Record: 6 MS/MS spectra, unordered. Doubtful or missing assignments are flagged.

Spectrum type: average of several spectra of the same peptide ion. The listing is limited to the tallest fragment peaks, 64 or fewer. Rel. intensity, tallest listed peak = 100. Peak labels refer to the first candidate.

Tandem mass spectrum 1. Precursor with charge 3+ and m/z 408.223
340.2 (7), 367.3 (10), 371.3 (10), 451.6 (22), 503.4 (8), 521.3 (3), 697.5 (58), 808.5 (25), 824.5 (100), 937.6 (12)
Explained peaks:
371.3 a4
824.5 y7
937.6 y8
Matches:
#1 VADLQEAIHAR (60%)
#2 something unlisted (40%)

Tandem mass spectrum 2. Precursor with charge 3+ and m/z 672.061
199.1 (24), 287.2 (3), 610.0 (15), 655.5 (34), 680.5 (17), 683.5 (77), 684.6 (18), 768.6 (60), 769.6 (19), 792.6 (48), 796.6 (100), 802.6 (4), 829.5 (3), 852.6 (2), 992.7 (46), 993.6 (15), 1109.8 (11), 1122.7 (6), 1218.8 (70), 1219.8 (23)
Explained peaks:
287.2 y2-NH3
610.0 y10 2+
655.5 a7
683.5 b7
684.6 b7 isotope
768.6 a8
792.6 y6
796.6 b8
992.7 y8
993.6 y8 isotope
1109.8 b11
1218.8 y10
1219.8 y10 isotope
Matches:
#1 RSVLGGLLPESLLYVLER (90%)
Calculated monoisotopic mass: 2013.1623 Da

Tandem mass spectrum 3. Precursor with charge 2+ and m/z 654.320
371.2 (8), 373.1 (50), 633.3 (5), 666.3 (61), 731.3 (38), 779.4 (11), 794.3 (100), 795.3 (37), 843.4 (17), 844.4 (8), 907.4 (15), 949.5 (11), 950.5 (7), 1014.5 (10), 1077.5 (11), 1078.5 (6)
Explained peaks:
373.1 a4
794.3 y6
795.3 y6 isotope
907.4 y7
1077.5 y9
1078.5 y9 isotope
Matches:
#1 TEGLIPM[Oxidation]DM[Oxidation]IR (90%)
Calculated monoisotopic mass: 1306.6261 Da

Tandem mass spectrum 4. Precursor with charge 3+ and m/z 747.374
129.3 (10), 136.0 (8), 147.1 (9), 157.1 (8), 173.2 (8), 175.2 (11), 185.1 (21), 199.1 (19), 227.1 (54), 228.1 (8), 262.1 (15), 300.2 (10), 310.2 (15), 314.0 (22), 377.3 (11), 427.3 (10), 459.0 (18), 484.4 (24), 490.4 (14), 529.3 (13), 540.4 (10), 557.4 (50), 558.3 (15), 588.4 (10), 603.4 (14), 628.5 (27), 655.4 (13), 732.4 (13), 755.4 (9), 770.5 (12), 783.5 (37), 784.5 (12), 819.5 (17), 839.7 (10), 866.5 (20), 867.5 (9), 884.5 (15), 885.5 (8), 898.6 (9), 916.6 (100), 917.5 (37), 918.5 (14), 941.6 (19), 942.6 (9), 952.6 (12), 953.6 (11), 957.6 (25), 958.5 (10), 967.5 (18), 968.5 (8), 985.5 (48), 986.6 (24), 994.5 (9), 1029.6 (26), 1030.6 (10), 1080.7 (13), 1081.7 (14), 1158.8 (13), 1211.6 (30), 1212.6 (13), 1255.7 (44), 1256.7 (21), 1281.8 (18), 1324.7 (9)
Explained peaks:
147.1 y1
262.1 y2
377.3 y3
459.0 y8 2+
490.4 y4
529.3 a4
557.4 b4
558.3 b4 isotope
603.4 y5
628.5 y11 2+
732.4 y6
783.5 b6
784.5 b6 isotope
819.5 y7
884.5 b7
885.5 b7 isotope
898.6 y8-H2O
916.6 y8
917.5 y8 isotope
957.6 a8
967.5 b8-H2O
985.5 b8
986.6 b8 isotope
1029.6 y9
1030.6 y9 isotope
1158.8 y10
1211.6 b10
1212.6 b10 isotope
1255.7 y11
1256.7 y11 isotope
1324.7 b11
Matches:
#1 RTPW[Oxidation]PETTPELPSELLDDK (99%)
Calculated monoisotopic mass: 2239.1008 Da

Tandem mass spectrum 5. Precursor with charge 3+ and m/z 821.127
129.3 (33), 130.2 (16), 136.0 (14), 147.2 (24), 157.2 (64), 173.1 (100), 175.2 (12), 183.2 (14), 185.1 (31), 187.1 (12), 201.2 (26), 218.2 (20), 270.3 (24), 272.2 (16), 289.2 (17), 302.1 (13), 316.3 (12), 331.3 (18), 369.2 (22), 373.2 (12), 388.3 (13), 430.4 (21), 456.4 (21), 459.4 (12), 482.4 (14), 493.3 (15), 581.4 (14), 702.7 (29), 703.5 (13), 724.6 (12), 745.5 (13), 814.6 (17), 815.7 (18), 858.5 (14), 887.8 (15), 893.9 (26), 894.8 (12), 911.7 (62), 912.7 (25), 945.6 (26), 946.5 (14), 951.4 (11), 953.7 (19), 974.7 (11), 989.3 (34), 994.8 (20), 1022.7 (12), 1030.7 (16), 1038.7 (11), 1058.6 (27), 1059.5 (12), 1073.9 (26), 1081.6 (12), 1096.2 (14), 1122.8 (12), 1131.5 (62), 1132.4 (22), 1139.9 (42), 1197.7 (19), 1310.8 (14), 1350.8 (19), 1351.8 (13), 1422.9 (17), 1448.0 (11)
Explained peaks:
129.3 y1-H2O
147.2 y1
173.1 a2
183.2 b2-H2O
201.2 b2
218.2 y2
316.3 b3
331.3 y3
373.2 b4
430.4 y4
456.4 y9 2+ or b5-H2O
702.7 y14 2+
814.6 y8
893.9 y17 2+
911.7 y9
912.7 y9 isotope
945.6 b9
946.5 b9 isotope
994.8 y19 2+
1022.7 y10-NH3
1058.6 b10
1059.5 b10 isotope
1073.9 y21 2+
1122.8 b22 2+
1131.5 y22 2+
1422.9 b14
Matches:
#1 TVDGTSDLRIPPGIQPGDVIVLAK (99%)
Calculated monoisotopic mass: 2460.3588 Da

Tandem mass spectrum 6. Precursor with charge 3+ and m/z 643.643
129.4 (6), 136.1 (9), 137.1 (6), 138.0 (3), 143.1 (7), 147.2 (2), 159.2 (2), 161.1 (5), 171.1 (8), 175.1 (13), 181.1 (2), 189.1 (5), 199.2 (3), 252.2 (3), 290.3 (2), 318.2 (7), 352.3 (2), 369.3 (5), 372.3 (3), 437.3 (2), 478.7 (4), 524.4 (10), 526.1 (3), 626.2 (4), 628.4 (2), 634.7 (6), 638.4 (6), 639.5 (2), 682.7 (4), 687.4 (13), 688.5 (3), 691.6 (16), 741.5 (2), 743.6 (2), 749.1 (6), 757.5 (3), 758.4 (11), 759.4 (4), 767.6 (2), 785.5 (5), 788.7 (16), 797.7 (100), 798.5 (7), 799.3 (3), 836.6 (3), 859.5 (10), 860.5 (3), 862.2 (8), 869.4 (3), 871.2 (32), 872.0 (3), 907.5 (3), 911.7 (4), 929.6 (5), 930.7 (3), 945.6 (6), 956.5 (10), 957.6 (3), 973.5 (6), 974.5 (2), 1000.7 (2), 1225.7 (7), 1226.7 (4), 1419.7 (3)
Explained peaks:
136.1 imm(Y)
161.1 a2
171.1 b2-H2O
175.1 y1
189.1 b2
290.3 y2
318.2 b3-H2O
437.3 y3
524.4 y4
687.4 y5
688.5 y5 isotope
691.6 y12 2+
749.1 y13 2+
758.4 y6
759.4 y6 isotope
788.7 y14-H2O 2+
797.7 y14 2+
859.5 y7
860.5 y7 isotope
871.2 y15 2+
956.5 y8
957.6 y8 isotope
973.5 b9
974.5 b9 isotope
1225.7 y11
1226.7 y11 isotope
Matches:
#1 STFPDRPTAPTAYSFDR (99%)
Calculated monoisotopic mass: 1927.9064 Da

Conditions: Species of origin: Zea mays. Fragmentation: HCD. Fragments were measured at unit resolution, so match them within 0.5 m/z.